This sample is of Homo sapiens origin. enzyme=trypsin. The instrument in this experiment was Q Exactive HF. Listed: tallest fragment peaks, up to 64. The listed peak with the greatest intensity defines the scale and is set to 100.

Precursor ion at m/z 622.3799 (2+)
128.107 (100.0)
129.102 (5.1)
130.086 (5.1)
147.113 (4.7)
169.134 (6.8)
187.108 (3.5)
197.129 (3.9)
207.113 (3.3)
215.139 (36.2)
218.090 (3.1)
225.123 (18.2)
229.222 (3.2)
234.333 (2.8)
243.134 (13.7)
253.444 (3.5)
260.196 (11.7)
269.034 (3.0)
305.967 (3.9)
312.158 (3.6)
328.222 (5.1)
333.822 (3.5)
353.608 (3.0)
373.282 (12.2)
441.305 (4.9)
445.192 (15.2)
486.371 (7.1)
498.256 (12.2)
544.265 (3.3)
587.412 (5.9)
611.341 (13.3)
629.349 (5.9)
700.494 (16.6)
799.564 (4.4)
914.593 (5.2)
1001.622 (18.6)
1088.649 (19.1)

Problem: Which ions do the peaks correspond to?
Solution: y1 +K (147.11); y2 +I (260.20); y3 +L (373.28); y4 +L (486.37); y5 +T (587.41); y6 +L (700.49); y7 +V (799.56); y8 +D (914.59); y9 +S (1001.62); y10 +S (1088.65); b2 +[Acetyl]-LS (243.13); b4 +SD (445.19); b5 +V (544.27); y1-H2O (129.10); y1-NH3 (130.09); b2-H2O (225.12); b3-H2O (312.16); a1 (128.11); a2 (215.14); internal-LTL (328.22); internal-LTLL (441.31)

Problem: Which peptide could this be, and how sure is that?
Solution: {"[Acetyl]-LSSDVLTLLIK": 0.85}